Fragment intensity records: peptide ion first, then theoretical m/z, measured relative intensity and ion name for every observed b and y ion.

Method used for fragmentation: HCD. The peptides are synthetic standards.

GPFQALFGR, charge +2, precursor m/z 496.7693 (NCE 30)
{838.457, 70} y7
{691.389, 73} y6
{563.330, 100} y5
{501.246, 5} b5
{492.293, 50} y4
{468.259, 20} y8++
{430.208, 13} b4
{379.209, 32} y3
{302.150, 22} b3
{232.140, 14} y2
{175.119, 13} y1
{155.081, 57} b2

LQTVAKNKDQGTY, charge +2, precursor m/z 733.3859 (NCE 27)
{1224.622, 47} y11
{1183.643, 3} b11
{1126.621, 6} b10
{1123.574, 19} y10
{1024.506, 50} y9
{998.563, 18} b9
{953.469, 28} y8
{883.536, 6} b8
{825.374, 26} y7
{755.441, 8} b7
{711.331, 12} y6
{676.844, 26} y12++
{642.849, 39} b12++
{641.398, 4} b6
{612.815, 63} y11++
{592.325, 8} b11++
{583.236, 4} y5
{563.814, 17} b10++
{562.291, 6} y10++
{513.303, 8} b5
{512.757, 5} y9++
{499.785, 3} b9++
{468.209, 18} y4
{442.266, 12} b4
{343.198, 47} b3
{340.150, 4} y3
{283.129, 10} y2
{242.150, 100} b2
{182.081, 9} y1

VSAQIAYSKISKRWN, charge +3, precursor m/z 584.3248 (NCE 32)
{1252.680, 12} y10
{1181.643, 9} y9
{1018.579, 17} y8
{931.547, 7} y7
{826.449, 100} y14++
{803.452, 14} y6
{782.933, 73} y13++
{747.415, 31} y12++
{690.368, 22} y5
{683.385, 64} y11++
{626.844, 52} y10++
{591.325, 19} y9++
{509.793, 9} y8++
{475.241, 8} y3
{402.230, 3} y6++
{386.203, 5} b4
{187.108, 27} b2
{133.061, 51} y1

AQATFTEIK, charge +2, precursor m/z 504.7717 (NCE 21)
{809.440, 100} y7
{738.403, 24} y6
{637.356, 8} y5
{490.287, 4} y4
{469.253, 8} y8++
{389.239, 2} y3
{372.188, 3} b4
{271.140, 15} b3
{260.197, 4} y2
{200.103, 68} b2
{147.113, 3} y1

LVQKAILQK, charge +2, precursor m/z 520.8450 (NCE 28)
{927.599, 12} y8
{894.577, 15} b8
{828.530, 100} y7
{766.519, 21} b7
{700.472, 56} y6
{653.434, 22} b6
{572.377, 43} y5
{540.350, 13} b5
{501.340, 13} y4
{469.313, 3} b4
{464.303, 52} y8++
{414.769, 44} y7++
{388.255, 20} y3
{383.763, 2} b7++
{341.218, 17} b3
{275.171, 14} y2
{213.160, 45} b2
{147.113, 29} y1

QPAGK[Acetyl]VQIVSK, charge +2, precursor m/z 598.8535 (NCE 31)
{1050.594, 3} b10
{971.588, 43} y9
{900.551, 32} y8
{843.530, 13} y7
{673.424, 100} y6
{574.356, 53} y5
{534.824, 17} y10++
{486.298, 11} y9++
{450.779, 4} y8++
{446.297, 26} y4
{422.269, 8} y7++
{354.177, 68} b4
{333.213, 51} y3
{297.156, 2} b3
{234.145, 94} y2
{147.113, 29} y1

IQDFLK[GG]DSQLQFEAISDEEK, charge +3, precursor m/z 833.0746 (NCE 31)
{1638.749, 9} y14
{1523.722, 7} y13
{1436.690, 3} y12
{1430.727, 2} b11
{1308.632, 19} y11
{1302.669, 7} b10
{1195.548, 34} y10
{1192.566, 2} y19++
{1189.585, 14} b9
{1128.537, 11} y18++
{1071.023, 4} y17++
{1067.489, 100} y9
{1061.526, 12} b8
{997.489, 10} y16++
{974.494, 7} b7
{940.947, 18} y15++
{920.421, 64} y8
{859.467, 11} b6
{853.923, 2} b13++
{791.378, 75} y7
{789.402, 4} b12++
{720.341, 46} y6
{715.867, 3} b11++
{654.820, 3} y11++
{651.838, 5} b10++
{617.329, 13} b5
{607.257, 97} y5
{595.296, 6} b9++
{534.248, 2} y9++
{531.267, 5} b8++
{520.225, 19} y4
{504.245, 28} b4
{405.198, 14} y3
{357.177, 45} b3
{276.155, 14} y2
{242.150, 77} b2
{147.113, 8} y1

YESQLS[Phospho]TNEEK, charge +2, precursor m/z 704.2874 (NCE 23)
{1115.462, 100} y9
{900.371, 26} y7
{788.286, 6} b6
{787.287, 48} y6
{622.756, 10} y10++
{621.288, 23} b5
{620.289, 10} y5
{558.234, 48} y9++
{519.241, 6} y4
{508.204, 14} b4
{380.145, 16} b3
{293.113, 90} b2
{276.155, 10} y2
{147.113, 10} y1